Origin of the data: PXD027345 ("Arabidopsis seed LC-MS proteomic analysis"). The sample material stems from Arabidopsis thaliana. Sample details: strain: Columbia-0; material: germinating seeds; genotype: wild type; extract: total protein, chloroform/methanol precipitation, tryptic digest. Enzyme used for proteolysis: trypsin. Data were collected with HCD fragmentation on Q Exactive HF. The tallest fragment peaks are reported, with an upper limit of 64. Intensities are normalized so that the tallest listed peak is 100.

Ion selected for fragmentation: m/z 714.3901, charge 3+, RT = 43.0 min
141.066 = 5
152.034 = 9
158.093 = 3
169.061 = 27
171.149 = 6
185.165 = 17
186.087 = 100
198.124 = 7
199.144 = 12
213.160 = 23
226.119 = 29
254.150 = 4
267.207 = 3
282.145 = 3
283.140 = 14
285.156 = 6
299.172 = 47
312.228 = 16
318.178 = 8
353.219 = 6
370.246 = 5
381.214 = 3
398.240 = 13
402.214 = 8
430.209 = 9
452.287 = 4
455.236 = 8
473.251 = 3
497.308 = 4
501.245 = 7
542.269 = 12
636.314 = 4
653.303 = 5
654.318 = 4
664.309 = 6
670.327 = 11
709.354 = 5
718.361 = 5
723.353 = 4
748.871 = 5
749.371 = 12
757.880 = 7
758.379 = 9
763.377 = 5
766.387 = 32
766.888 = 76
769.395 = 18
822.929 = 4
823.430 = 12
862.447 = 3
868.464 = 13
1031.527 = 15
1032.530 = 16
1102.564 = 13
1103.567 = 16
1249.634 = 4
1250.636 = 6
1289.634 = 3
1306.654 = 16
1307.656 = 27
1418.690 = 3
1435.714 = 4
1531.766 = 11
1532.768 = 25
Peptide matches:
1. GQLVVIPQGFAYVVQSHGNK (prob. 0.99)
Mods: none
Formula: C98H153N27O27
Calculated mass: 2140.1429 Da
Precursor mass error: +2.6 ppm
Backbone bonds with an ion: 15 of 19
Order not fixed by the main ion series: G1-Q2, P7-Q8, G18-K20
Marked peaks: b2 186.087; b3 299.172; y14(2+) 766.387; internal-PQ 226.119; b2-NH3 169.061; internal-LV 213.160; y7 769.395; internal-LV-CO 185.165; y12 1306.654; internal-LVV 312.228; y9 M+1 1032.530; y10 M+1 1103.567; y9 1031.527; internal-PQG 283.140; y10 1102.564; y8 868.464; b4 398.240; y5 542.269; internal-VV 199.144; y6 670.327; y14 1531.766; internal-PQGF 430.209; y14-NH3(2+) M+1 758.379; y3 318.178; y4 455.236; internal-PQGFA 501.245; internal-PQ-CO 198.124; y14-NH3(2+) 757.880; internal-PQGFAY 664.309; internal-VV-CO 171.149; y11 M+1 1250.636; y13-NH3(2+) 709.354; y6-NH3 653.303; a4 370.246; y15(2+) 822.929; b5 497.308; y11 1249.634; b3-NH3 282.145; y12-NH3 1289.634; b4-NH3 381.214; a2 158.093